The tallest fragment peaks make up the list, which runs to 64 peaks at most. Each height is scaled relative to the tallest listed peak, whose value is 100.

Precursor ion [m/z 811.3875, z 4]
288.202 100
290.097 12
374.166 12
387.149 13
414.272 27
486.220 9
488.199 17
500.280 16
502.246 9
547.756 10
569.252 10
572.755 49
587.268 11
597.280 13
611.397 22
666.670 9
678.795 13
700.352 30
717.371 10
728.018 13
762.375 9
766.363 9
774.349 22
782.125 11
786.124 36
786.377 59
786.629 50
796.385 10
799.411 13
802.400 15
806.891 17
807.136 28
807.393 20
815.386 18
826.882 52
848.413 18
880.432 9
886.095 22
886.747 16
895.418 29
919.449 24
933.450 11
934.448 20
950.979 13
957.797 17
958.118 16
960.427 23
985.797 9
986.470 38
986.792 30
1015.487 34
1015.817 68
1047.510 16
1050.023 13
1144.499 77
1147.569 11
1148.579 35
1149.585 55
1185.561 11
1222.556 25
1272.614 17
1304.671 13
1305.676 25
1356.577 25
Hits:
1) TPSSDVLVFDYTKHPAKPDPSGEC[Carbamidomethyl]NPDLR (prob. 99%)
Mass error: -4.3 ppm; Explained intensity: 68%; Bond coverage: 17 of 28; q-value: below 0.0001; Residues whose order the peaks leave open: S4-D5, Y11-K13, P15-K17, P18-D19, P20-S21, G22-E23, C24-N25, P26-D27, L28-R29
Fragment ions: {"288.202": "y2", "290.097": "int SSD", "387.149": "int PSSD", "486.220": "int PSSDV", "488.199": "b5", "500.280": "y4", "569.252": "b6-H2O", "572.755": "y10^2", "587.268": "b6", "597.280": "y16^3", "678.795": "y12^2", "700.352": "b7", "728.018": "y19^3", "766.363": "y20^3", "774.349": "y6", "786.124": "y28^4", "786.377": "y28^4 M+1", "786.629": "y28^4 M+2", "799.411": "b8", "806.891": "parent-H2O^4", "807.136": "parent-NH3^4", "807.393": "parent-NH3^4 M+1", "815.386": "y21^3", "826.882": "y15^2", "848.413": "y22^3", "886.095": "y23^3", "895.418": "y16^2", "960.427": "y8", "985.797": "b27^3", "986.470": "y26^3", "1015.487": "y27^3", "1015.817": "y27^3 M+1", "1050.023": "b19^2", "1144.499": "y10", "1222.556": "y21^2", "1356.577": "y12"}

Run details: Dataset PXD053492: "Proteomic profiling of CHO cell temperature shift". Biological source: Cricetulus griseus. Recorded for this sample: strain: CHO-K1 (monoclonal antibody producing); material: cells; medium: SFM-II; treatment: temperature shift to 31 °C. Protein digestion was performed with trypsin. Acquisition details: instrument Orbitrap Eclipse, fragmentation HCD.